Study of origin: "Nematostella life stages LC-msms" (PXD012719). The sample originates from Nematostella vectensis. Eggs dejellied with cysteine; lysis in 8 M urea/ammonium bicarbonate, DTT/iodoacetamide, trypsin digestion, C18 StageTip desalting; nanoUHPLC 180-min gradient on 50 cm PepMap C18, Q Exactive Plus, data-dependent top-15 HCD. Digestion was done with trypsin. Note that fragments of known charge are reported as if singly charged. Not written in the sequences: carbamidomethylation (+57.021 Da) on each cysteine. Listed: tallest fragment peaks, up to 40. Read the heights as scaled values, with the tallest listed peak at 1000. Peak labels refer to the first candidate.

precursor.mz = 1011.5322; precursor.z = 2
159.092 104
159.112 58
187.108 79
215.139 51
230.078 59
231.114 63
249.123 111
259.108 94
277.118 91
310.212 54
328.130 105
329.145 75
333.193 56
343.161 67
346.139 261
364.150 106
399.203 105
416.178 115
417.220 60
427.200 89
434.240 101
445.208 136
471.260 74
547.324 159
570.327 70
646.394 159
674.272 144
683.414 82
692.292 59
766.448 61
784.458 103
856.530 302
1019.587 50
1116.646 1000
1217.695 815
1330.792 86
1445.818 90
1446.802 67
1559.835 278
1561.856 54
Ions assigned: 333.193 is y2+ +WK, 434.240 is y3+ +T, 547.324 is y4+ +L, 646.394 is y5+ +V, 856.530 is y7+ +PI, 1019.587 is y8+ +Y, 1116.646 is y9+ +P, 1217.695 is y10+ +T, 1330.792 is y11+ +I, 1445.818 is y12+ +D, 1559.835 is y13+ +N, 277.118 is b2+ +EF, 364.150 is b3+ +S, 692.292 is b6+ +VND, 259.108 is b2-H2O+, 346.139 is b3-H2O+, 445.208 is b4-H2O+, 674.272 is b6-H2O+, 249.123 is a2+, 159.112 is SV-CO internal, 187.108 is SV internal, 215.139 is IT internal, 230.078 is ND internal, 310.212 is PIV internal, 329.145 is VND internal, 343.161 is NDI internal, 416.178 is SVND internal, 471.260 is PYPI internal, 570.327 is PYPIV internal, 683.414 is PYPIVL internal, 159.092 is imm. W
Hits:
- EFSVNDITPYPIVLTWK [secure]
Calculated mass: 2021.0510 Da
Precursor error: -0.6 ppm
Bonds covered: 13 of 16
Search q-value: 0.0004
Stretches of unproven order: E1-F2, P11-I12, W16-K17